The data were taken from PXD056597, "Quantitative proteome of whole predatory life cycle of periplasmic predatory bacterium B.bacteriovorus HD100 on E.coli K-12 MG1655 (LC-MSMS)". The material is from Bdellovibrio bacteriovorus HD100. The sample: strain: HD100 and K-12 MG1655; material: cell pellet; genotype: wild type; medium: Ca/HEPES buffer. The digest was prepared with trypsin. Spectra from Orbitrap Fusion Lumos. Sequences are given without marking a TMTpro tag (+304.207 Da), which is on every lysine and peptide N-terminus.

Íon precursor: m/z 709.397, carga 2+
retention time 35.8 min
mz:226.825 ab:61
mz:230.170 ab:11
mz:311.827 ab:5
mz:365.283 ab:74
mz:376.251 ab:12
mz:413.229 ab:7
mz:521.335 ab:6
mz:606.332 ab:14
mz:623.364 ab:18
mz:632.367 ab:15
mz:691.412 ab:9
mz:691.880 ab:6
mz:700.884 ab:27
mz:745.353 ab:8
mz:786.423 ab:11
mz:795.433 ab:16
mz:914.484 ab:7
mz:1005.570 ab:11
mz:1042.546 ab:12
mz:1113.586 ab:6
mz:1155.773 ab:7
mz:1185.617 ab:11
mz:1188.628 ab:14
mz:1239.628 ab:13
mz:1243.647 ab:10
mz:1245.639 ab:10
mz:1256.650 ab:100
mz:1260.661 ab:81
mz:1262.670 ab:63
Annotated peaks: precursor-NH3++ 700.88; y5 623.36; b4 795.43; b3 632.37; y5-NH3 606.33; y8 1042.55; b1 376.25; b6 1005.57; y6 786.42; y7 914.48; y3 413.23
Proposed peptide: AQQYPLHTR
ID confidence: 99%
Mods: only the fixed ones
Chemical formula: C57[13C]7H101N17[15N]2O17
Intensity explained: 23%
Stretches of unproven order: P5-L6, H7-R9